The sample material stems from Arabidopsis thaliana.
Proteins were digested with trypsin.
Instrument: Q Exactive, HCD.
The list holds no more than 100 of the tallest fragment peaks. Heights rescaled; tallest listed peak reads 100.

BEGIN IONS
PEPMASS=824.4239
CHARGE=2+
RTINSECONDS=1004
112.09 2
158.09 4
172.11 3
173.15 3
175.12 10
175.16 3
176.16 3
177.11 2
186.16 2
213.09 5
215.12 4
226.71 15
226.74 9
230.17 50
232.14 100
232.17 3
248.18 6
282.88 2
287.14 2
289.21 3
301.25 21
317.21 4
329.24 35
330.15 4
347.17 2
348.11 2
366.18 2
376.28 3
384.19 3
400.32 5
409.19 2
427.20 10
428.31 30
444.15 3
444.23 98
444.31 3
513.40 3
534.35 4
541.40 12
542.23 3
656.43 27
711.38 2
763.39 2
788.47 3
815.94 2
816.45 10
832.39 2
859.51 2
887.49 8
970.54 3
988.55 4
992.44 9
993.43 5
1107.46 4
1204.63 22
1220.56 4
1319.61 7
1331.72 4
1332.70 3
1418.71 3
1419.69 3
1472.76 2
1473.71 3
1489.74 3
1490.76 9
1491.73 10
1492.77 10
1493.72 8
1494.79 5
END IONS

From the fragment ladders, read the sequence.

The uncharged mass of the precursor at m/z 824.4239 (2+) is 1646.833 Da.

y ladder from the C-terminus, baseline water + proton = 19.018:
y1 175.12: +156.10 = R
y2 232.14: +57.02 = G
y3 347.17: +115.03 = D
y4 444.23: +97.06 = P
y(n) 832.39: +388.16 = an open gap
y(n) 992.44: +160.05 = C(+57.02)
y(n) 1107.46: +115.02 = D
y(n) 1220.56: +113.10 = L/I
y(n) 1319.61: +99.05 = V
Subtract the last y ion from the whole peptide (MH+): 328.23 = V with the terminal +229.16

The b-ion series, read from the N-terminus, with a start of 1.007 (one proton):
b1 329.24: +328.23 = V with the terminal +229.16
b2 428.31: +99.07 = V
b3 541.40: +113.09 = L/I
b4 656.43: +115.03 = D
b5 816.45: +160.02 = C(+57.02)
b6 887.49: +71.04 = A
b7 988.55: +101.06 = T
b9 1204.63: +216.08 = a gap (could be D + T, or E + S, in either order)

Together the steps give [TMT6plex]-VVLDC[Carbamidomethyl]AT(216.08 Da)PDGR, with each open stretch written as its mass. Each L may be isoleucine.

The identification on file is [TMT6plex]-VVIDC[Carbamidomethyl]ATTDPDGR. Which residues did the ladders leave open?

TD accounts for the 216.08 gap (calc. 216.075).
Peptide mass: 1646.814 Da (calculated).

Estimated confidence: 0.99
Interpreted peaks: y1 = 175.12, y2 = 232.14, y3 = 347.17, y4 = 444.23, y8 = 832.39, y9 = 992.44, y10 = 1107.46, y11 = 1220.56, y12 = 1319.61, b1 = 329.24, b2 = 428.31, b3 = 541.40, b4 = 656.43, b5 = 816.45, b6 = 887.49, b7 = 988.55, b9 = 1204.63, b12 = 1473.71, y1-NH3 = 158.09, y2-NH3 = 215.12, y3-NH3 = 330.15, y4-NH3 = 427.20, y5-NH3 = 542.23, b7-H2O = 970.54, a1 = 301.25, a2 = 400.32, a3 = 513.40, a5 = 788.47, a6 = 859.51, internal DP = 213.09, R-NH3 immonium = 112.09, tag ion = 230.17, y9 isotope = 993.43